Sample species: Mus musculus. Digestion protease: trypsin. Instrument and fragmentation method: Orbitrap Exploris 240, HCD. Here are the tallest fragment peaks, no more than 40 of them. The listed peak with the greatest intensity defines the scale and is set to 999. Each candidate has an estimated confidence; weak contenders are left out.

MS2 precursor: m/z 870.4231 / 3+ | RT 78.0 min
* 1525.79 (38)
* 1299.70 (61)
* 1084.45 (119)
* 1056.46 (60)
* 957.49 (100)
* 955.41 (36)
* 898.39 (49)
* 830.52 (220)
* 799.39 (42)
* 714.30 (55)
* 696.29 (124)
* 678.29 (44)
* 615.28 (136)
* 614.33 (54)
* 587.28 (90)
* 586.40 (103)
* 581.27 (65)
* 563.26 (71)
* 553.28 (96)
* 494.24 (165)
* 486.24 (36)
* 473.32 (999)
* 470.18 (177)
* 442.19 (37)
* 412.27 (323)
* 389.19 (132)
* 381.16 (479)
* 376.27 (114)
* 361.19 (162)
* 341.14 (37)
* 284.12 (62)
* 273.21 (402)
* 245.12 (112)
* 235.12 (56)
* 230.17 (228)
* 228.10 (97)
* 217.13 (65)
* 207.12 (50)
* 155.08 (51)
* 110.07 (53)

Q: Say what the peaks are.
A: 376.27: y1 | 473.32: y2 | 586.40: y3 | 830.52: y5 | 1299.70: y10 | 1525.79: y12 | 957.49: y16++ | 381.16: b1 | 494.24: b2 | 581.27: b3 | 696.29: b4 | 563.26: b3-H2O | 678.29: b4-H2O | 553.28: a3 | 155.08: int PG | 207.12: int PH-CO | 217.13: int PF-CO | 235.12: int PH | 245.12: int PF | 284.12: int EPG | 341.14: int PGEG | 389.19: int PGPH | 470.18: int PGEGE | 486.24: int PGPHP | 615.28: int PGPHPE | 110.07: H immonium | 230.17: intact tag

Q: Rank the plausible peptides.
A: [+229.1629]-C[+47.9847]LSDPGPHPEPGEGEPFIPK[+229.1629] (fairly high, 90%)

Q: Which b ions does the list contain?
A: b1, b2, b3 and b4.

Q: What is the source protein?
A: Sodium/hydrogen exchanger 1 (Slc9a1, Q61165), residues 799 to 818.

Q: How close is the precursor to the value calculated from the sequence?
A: Computed m/z 870.4368, giving -15.7 ppm error.

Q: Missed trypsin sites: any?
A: No site was missed.